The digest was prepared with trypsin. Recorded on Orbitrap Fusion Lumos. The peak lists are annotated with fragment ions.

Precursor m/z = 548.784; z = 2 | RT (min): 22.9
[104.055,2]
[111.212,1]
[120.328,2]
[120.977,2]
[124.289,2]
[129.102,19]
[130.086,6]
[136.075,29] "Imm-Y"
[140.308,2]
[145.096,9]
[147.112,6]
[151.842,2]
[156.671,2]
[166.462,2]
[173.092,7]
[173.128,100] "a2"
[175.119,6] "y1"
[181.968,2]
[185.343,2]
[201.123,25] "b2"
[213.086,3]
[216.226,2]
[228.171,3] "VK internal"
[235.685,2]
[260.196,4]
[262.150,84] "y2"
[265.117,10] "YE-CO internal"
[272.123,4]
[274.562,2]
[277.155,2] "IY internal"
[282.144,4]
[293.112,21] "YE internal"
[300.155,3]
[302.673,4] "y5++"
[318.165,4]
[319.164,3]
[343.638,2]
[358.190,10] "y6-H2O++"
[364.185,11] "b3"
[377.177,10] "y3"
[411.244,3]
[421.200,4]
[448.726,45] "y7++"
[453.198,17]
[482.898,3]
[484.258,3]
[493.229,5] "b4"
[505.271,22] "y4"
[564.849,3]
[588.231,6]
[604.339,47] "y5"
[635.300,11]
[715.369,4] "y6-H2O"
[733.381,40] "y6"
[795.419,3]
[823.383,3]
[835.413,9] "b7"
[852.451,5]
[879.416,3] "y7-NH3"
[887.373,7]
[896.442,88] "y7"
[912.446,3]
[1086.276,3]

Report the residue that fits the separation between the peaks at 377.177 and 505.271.
Spacing 128.094 -> lysine (K), residue mass 128.095.

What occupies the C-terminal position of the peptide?
The residue is arginine (R).

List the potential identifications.
SIYEVKDSR
Estimated confidence: 99%

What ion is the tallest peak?
That peak, m/z 173.128, is a2: the first 2 residues (SI), charge 1+, minus CO.

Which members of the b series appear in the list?
b2, b3, b4 and b7.

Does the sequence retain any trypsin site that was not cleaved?
Total missed: 1 (after K6).